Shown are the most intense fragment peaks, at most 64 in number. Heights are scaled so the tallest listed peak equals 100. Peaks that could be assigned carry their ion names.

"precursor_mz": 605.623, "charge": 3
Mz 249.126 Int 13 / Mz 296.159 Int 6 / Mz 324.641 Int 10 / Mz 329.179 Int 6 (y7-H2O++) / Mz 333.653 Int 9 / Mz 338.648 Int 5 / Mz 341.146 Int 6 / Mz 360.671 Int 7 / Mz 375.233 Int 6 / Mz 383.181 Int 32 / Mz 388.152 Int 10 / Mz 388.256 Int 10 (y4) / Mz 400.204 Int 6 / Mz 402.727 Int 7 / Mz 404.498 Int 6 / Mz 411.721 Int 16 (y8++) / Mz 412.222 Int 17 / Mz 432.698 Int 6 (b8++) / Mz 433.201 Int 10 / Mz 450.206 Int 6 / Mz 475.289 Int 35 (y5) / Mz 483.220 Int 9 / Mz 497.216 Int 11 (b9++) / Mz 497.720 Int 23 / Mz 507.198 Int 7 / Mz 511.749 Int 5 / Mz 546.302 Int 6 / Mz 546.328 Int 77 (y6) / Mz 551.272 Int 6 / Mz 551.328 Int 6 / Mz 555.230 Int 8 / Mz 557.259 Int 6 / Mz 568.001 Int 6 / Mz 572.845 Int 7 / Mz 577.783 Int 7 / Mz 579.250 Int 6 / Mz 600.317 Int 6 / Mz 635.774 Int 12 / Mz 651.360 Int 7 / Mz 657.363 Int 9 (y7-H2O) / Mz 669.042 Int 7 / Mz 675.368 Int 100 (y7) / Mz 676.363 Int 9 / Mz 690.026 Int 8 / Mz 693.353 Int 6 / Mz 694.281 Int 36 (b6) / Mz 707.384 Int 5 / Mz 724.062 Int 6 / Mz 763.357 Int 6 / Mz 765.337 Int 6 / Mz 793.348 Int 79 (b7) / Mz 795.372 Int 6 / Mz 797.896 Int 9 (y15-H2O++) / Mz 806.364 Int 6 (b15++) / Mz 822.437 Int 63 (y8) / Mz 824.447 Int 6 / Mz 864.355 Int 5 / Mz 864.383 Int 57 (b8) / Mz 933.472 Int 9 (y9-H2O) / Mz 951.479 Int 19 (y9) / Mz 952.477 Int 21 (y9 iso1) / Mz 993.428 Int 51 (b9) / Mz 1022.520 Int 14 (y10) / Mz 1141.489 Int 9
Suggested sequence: DSGRDYVAQ(+0.98)FEASALGK
Match confidence: 99%
PTMs: deamidation on Q9
Calculated mass: 1813.8483 Da
Intensity explained: 64%
Bonds covered: 9 of 16
Protein's organism: Bos taurus
Precursor neutral mass: 1813.847 Da
Order not fixed by the main ion series: D1-Y6, A14-L15, G16-K17

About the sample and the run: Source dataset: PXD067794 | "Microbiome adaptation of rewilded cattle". Organism: Bos taurus. Experimental condition: material: feces; setting: rewilded free-ranging herd, forest and coastal foraging; extract: microbial cell protein, in-gel tryptic digest. Digestion: trypsin. Note that the instrument was timsTOF Pro.